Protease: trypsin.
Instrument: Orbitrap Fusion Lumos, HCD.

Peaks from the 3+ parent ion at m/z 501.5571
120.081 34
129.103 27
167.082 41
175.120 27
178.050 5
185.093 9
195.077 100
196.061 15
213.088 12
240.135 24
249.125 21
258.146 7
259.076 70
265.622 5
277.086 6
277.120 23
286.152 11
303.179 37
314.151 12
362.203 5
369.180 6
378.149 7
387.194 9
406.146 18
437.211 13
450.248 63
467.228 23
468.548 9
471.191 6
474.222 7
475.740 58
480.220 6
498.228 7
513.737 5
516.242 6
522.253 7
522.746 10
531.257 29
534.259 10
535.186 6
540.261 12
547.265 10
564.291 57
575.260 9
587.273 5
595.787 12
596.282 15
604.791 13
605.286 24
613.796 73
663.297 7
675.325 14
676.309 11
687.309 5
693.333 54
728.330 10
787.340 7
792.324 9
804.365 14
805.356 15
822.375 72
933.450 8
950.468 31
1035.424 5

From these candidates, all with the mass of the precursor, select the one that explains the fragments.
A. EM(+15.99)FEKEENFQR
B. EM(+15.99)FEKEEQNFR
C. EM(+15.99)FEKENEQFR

Answer: A
The matched b and y ions number 12 for A, 10 for B and 10 for C.

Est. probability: 0.99
Peak labels: 175.120 is y1+, 303.179 is y2+, 450.248 is y3+, 564.291 is y4+, 693.333 is y5+, 822.375 is y6+, 950.468 is y7+, 475.740 is y7++, 540.261 is y8++, 613.796 is y9++, 687.309 is y10++, 277.086 is b2+, 286.152 is y2-NH3+, 547.265 is y4-NH3+, 675.325 is y5-H2O+, 676.309 is y5-NH3+, 804.365 is y6-H2O+, 805.356 is y6-NH3+, 933.450 is y7-NH3+, 467.228 is y7-NH3++, 531.257 is y8-H2O++, 604.791 is y9-H2O++, 605.286 is y9-NH3++, 213.088 is b2-CH4SO+, 259.076 is b2-H2O+, 406.146 is b3-H2O+, 535.186 is b4-H2O+, 792.324 is b6-H2O+, 240.135 is int. EK-H2O, 249.125 is int. FE-CO, 258.146 is int. EK, 277.120 is int. FE, 534.259 is int. FEKE, 120.081 is imm. F